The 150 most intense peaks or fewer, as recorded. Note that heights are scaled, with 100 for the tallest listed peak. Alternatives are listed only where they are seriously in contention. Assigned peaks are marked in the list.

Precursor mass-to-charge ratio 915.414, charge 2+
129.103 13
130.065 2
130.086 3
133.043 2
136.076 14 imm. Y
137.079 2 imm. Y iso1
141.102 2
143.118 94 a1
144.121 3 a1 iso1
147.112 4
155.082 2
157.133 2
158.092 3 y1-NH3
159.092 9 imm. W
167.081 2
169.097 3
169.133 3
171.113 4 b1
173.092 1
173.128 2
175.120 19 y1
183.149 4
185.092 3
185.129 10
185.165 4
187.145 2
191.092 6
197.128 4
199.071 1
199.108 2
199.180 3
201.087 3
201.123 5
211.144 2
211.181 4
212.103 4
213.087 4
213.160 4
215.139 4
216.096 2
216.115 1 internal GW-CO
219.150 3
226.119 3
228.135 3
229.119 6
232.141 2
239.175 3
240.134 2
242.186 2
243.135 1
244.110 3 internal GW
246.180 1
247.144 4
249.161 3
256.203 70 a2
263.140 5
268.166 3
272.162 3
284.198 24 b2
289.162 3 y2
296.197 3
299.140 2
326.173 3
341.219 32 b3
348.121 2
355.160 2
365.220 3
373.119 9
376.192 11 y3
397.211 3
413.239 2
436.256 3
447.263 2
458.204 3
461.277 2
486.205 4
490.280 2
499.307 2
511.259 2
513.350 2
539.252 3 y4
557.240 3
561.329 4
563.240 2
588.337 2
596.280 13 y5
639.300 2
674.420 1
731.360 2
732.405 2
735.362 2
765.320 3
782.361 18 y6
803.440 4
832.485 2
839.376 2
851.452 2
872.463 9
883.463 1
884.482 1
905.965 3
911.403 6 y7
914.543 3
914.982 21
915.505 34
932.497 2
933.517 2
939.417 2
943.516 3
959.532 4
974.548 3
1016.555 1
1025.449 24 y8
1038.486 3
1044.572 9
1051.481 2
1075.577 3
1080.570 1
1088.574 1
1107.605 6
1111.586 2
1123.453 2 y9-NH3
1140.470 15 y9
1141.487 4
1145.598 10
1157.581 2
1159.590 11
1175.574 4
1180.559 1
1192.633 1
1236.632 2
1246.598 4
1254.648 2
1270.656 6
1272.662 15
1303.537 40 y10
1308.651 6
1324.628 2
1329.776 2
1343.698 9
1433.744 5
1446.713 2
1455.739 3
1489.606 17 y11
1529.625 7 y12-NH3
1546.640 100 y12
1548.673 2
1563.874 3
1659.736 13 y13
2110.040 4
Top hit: [Carbamidomethyl]-IIGWYDNEWGYSNR - 85%
Calculated monoisotopic mass: 1828.8169 Da
Explained intensity: 55%
Bond coverage: 13 of 13
Taxon: Streptomyces rimosus

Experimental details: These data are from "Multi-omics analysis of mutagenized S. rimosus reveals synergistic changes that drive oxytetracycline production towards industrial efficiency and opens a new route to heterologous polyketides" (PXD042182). This one is from Streptomyces rimosus subsp. rimosus. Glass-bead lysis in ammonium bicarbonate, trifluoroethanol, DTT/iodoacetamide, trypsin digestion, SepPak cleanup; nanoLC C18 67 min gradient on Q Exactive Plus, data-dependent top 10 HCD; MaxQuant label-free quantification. Sample details: material: cells. Proteins were cut into peptides with trypsin. The software merged each recognised isotope cluster into one peak at charge 1.